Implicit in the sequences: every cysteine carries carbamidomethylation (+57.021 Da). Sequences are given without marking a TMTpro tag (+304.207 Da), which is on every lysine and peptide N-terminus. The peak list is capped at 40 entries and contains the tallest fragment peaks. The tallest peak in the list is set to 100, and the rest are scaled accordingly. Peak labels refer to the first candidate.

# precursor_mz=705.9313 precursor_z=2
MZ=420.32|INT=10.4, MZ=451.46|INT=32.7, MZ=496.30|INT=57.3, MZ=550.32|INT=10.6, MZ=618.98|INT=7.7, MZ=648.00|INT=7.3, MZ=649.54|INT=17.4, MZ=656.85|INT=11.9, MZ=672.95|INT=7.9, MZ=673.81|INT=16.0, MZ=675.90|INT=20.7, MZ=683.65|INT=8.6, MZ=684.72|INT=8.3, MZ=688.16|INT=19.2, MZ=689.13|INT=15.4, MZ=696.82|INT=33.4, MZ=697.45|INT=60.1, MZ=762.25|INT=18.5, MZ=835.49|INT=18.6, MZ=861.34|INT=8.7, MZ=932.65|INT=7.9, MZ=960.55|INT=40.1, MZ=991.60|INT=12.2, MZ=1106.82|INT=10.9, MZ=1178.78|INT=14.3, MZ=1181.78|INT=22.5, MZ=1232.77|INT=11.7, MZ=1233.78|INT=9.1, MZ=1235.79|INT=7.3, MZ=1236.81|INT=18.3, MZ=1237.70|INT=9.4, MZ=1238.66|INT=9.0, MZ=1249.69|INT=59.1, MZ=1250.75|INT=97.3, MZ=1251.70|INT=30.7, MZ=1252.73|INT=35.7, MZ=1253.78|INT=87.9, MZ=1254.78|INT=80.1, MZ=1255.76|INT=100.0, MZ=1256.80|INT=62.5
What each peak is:
451.46  y1 +K
550.32  y2 +V
649.54  y3 +V
835.49  y5 +GE
991.60  y6 +R
496.30  y6²⁺
420.32  b1 +D
762.25  b4 +RGE
861.34  b5 +V
960.55  b6 +V
932.65  a6
696.82  p-H2O²⁺
First choice: DRGEVVK, probability 0.95
Elemental formula: C49[13C]14H109N13[15N]4O18
Theoretical neutral mass: 1409.8488 Da
Precursor mass error: -0.5 ppm
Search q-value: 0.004
Organism: Mus musculus
Stretches of unproven order: G3-E4

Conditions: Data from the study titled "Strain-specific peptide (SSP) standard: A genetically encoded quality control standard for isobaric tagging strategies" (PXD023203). Source species: Mus musculus. Conditions of this sample: material: liver; mixed channels: liver from 8 mouse strains (129S1/SvImJ, A/J, C57BL/6J, CAST/EiJ, NOD/ShiLtJ, NZO/HlLtJ, PWK/PhJ, WSB/EiJ). Proteins were subjected to digestion with trypsin. Acquisition details: instrument Orbitrap Eclipse, fragmentation CID. Fragments were measured at unit resolution, so match them within 0.5 m/z.